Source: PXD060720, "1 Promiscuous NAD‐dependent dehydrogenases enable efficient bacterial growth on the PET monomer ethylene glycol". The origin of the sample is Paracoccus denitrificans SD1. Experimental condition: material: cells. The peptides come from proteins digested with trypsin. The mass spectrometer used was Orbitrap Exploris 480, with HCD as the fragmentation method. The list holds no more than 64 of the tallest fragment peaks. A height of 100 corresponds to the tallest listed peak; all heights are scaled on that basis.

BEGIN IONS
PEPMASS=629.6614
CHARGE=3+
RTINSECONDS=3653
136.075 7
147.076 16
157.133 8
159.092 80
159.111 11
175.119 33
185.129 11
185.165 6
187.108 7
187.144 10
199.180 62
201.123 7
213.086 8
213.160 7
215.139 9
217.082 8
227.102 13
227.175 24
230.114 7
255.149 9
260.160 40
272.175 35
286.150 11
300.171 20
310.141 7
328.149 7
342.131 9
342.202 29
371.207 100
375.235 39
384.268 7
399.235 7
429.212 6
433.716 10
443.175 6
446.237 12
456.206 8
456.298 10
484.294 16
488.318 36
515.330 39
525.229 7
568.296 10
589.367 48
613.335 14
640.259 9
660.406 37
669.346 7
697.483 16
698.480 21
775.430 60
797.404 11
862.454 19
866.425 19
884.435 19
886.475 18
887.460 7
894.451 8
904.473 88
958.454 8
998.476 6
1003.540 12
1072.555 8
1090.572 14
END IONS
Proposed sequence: LIDPETQSVEDATLTVR [0.99]
Chemical formula: C80H135N21O31 | Bonds covered: 13 of 16 | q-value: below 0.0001 | Source protein: Dihydroorotase (Pden_2554, A1B547) | Taxon: Paracoccus denitrificans | Neutral mass: 1885.962 Da | Order not shown by the fragments: P4-E5, T15-V16
Annotation: int. SV-CO at 159.111 | y1 at 175.119 | int. SV at 187.108 | int. TL-CO at 187.144 | a2 at 199.180 | int. TV at 201.123 | int. DP at 213.086 | int. TL at 215.139 | int. PE at 227.102 | b2 at 227.175 | int. TQ at 230.114 | int. PET-H2O at 310.141 | int. PET at 328.149 | int. DPE at 342.131 | b3 at 342.202 | y3 at 375.235 | int. DPET at 443.175 | int. PETQ at 456.206 | y4 at 488.318 | b5 at 568.296 | y5 at 589.367 | y6 at 660.406 | b6 at 669.346 | y7 at 775.430 | b7 at 797.404 | b8-H2O at 866.425 | b8 at 884.435 | y8 at 904.473 | y9 at 1003.540 | y10-H2O at 1072.555 | y10 at 1090.572